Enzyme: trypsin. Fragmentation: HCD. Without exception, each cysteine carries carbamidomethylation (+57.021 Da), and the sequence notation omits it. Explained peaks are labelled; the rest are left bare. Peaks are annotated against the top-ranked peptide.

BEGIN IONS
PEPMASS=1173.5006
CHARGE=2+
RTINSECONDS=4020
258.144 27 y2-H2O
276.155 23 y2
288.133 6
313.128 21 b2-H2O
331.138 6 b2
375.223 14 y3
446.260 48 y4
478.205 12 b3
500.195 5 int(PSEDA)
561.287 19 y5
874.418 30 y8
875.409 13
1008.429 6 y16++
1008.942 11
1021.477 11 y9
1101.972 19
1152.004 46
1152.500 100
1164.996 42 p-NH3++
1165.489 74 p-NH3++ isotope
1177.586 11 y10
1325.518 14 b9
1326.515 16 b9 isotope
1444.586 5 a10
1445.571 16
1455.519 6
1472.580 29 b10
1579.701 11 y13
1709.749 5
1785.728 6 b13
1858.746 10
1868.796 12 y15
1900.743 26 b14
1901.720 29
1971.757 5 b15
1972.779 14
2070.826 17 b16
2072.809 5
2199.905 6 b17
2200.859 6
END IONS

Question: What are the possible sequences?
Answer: [Carbamyl]-TWFCECNQRFPSEDAVEK
Confidence in the match: 0.99

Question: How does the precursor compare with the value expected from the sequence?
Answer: The expected m/z is 1173.4993, making the error +1.1 ppm.

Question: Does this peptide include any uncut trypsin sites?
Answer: The missed-cleavage count is 1, with no cut after R9.

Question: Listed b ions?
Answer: b2, b3, b9, b10, b13, b14, b15, b16 and b17.